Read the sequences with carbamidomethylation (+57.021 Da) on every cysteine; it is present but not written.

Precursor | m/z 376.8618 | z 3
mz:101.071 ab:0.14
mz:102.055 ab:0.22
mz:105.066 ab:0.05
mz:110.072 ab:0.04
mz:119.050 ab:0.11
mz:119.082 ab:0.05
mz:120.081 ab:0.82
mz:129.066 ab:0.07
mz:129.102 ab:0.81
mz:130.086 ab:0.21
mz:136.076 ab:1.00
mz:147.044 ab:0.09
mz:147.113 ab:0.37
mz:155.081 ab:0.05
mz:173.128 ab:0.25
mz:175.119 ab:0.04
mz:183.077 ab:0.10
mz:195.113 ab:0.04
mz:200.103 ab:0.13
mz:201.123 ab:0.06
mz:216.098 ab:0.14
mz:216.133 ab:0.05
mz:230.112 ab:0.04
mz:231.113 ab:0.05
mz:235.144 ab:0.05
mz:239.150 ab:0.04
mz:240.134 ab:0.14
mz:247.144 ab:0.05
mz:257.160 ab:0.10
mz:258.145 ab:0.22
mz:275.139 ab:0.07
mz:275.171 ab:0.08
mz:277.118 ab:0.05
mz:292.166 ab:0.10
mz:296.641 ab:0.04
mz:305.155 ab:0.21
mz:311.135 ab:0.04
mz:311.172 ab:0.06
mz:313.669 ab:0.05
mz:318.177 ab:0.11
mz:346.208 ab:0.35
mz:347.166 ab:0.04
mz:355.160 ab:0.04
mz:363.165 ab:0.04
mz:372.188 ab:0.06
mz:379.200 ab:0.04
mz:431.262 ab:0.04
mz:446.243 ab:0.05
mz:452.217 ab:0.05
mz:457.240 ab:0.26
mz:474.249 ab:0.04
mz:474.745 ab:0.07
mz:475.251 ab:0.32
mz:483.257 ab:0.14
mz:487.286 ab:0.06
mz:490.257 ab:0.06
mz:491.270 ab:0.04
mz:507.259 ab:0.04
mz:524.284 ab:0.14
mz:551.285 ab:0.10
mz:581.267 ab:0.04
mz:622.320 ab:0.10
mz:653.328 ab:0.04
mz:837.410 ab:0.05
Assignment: YKSQFEAQK - 0.99
Theoretical neutral mass: 1127.5611 Da
Bond coverage: 8 of 8
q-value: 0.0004
Organism: Mus musculus
Neutral mass: 1127.564 Da
Order not shown by the fragments: none
Matched peaks:
101.071	Q immonium
102.055	E immonium
120.081	F immonium
129.102	y1-18
130.086	y1-17
136.076	Y immonium
147.113	y1
200.103	AQ internal
216.098	SQ internal
216.133	KS internal
257.160	y2-18
258.145	y2-17
275.139	b2-17
275.171	y2
277.118	FE internal
292.166	b2
346.208	y3
363.165	SQF internal
379.200	b3
457.240	y4-18
474.249	y8-18^2
474.745	y8-17^2
475.251	y4
483.257	y8^2
507.259	b4
622.320	y5
837.410	y7

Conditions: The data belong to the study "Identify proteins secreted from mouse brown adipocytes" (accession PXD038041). Taxon: Mus musculus. Sample details: strain: immortalized brown preadipocytes; material: conditioned medium of differentiated brown adipocytes; medium: serum-free medium, 24 h; extract: 3-kDa concentrated secreted proteins, in-gel tryptic digest. The protein sample was treated with trypsin for digestion. The experiment used Q Exactive as its mass spectrometer.